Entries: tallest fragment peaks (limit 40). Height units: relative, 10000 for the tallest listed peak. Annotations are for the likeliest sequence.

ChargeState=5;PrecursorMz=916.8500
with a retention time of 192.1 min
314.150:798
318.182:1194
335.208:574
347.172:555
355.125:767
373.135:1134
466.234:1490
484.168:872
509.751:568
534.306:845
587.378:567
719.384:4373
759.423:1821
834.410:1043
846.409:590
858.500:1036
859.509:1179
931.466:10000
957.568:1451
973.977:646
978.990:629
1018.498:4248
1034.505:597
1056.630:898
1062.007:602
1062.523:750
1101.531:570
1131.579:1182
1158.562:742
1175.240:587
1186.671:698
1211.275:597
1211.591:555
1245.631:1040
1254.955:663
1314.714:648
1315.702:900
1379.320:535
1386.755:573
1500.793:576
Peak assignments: 931.466 -> b(8), 719.384 -> y(6), 1018.498 -> y(9), 466.234 -> y(8)++, 318.182 -> b(3), 1131.579 -> y(10), 373.135 -> internal NEE, 834.410 -> y(7), 1245.631 -> y(11), 534.306 -> y(4), 355.125 -> internal NEE-H2O, 978.990 -> y(17)++, 509.751 -> y(9)++, 347.172 -> internal FAQ
Candidates:
- VFAQNEEIQEMAQNKFIMLNLMHETTDKNLSPDGQYVPR via the M+1 peak (prob. 65%)
- VFAQNEEIQEMAQNKFIMLN[Deamidated]LMHETTDKNLSPDGQYVPR (prob. 10%)
- VFAQNEEIQEMAQNKFIMLNLMHETTDKN[Deamidated]LSPDGQYVPR (prob. 5%)

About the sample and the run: Sampled organism(s): Homo sapiens. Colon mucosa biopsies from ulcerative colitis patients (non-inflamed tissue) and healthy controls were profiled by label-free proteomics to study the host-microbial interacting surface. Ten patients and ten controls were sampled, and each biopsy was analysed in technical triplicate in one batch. Enzyme used for proteolysis: trypsin. Fragmentation | HCD.